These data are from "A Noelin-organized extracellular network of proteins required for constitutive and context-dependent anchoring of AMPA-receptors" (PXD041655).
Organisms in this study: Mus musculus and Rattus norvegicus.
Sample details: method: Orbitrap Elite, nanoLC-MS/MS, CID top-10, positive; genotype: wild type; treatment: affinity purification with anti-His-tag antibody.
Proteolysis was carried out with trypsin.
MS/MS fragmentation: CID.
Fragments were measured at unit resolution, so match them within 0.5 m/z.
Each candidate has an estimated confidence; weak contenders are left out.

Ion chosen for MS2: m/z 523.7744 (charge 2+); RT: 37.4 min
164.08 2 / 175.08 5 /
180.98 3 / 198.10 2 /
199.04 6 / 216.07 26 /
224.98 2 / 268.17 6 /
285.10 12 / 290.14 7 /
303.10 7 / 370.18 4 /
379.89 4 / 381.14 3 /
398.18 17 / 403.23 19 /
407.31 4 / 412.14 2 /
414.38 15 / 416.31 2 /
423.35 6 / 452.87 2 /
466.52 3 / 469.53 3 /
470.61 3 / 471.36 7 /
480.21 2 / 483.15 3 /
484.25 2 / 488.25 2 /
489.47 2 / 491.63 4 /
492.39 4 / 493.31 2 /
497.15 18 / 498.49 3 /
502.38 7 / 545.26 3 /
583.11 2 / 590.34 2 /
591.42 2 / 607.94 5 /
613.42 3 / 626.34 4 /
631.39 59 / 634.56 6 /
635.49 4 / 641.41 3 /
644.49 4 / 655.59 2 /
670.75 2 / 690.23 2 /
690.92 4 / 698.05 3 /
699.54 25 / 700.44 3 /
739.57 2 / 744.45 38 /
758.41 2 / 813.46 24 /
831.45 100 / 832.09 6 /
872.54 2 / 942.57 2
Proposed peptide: SQSIEVLDR [99%]
Modifications: none; Chemical formula: C43H75N13O17; Mass error: -5.9 ppm; Share of listed intensity explained: 64%; Cleavages seen: 7 of 8; Cleavage: one end was not made by the enzyme; Residues the ladder does not order: S1-Q2
Annotated peaks:
164.08 2 (n/a) / 175.08 5 (y1) /
180.98 3 (n/a) / 198.10 2 (b2-H2O) /
199.04 6 (b2-NH3) / 216.07 26 (b2) /
224.98 2 (n/a) / 268.17 6 (n/a) /
285.10 12 (b3-H2O) / 290.14 7 (y2) /
303.10 7 (b3) / 370.18 4 (n/a) /
379.89 4 (n/a) / 381.14 3 (n/a) /
398.18 17 (b4-H2O) / 403.23 19 (y3) /
407.31 4 (n/a) / 412.14 2 (n/a) /
414.38 15 (n/a) / 416.31 2 (n/a) /
423.35 6 (n/a) / 452.87 2 (n/a) /
466.52 3 (n/a) / 469.53 3 (n/a) /
470.61 3 (n/a) / 471.36 7 (n/a) /
480.21 2 (n/a) / 483.15 3 (n/a) /
484.25 2 (n/a) / 488.25 2 (n/a) /
489.47 2 (n/a) / 491.63 4 (n/a) /
492.39 4 (n/a) / 493.31 2 (n/a) /
497.15 18 (n/a) / 498.49 3 (n/a) /
502.38 7 (y4) / 545.26 3 (b5) /
583.11 2 (n/a) / 590.34 2 (n/a) /
591.42 2 (n/a) / 607.94 5 (n/a) /
613.42 3 (y5-H2O) / 626.34 4 (b6-H2O) /
631.39 59 (y5) / 634.56 6 (n/a) /
635.49 4 (n/a) / 641.41 3 (n/a) /
644.49 4 (n/a) / 655.59 2 (n/a) /
670.75 2 (n/a) / 690.23 2 (n/a) /
690.92 4 (n/a) / 698.05 3 (n/a) /
699.54 25 (n/a) / 700.44 3 (n/a) /
739.57 2 (n/a) / 744.45 38 (y6) /
758.41 2 (n/a) / 813.46 24 (y7-H2O) /
831.45 100 (y7) / 832.09 6 (n/a) /
872.54 2 (b8) / 942.57 2 (y8-NH3)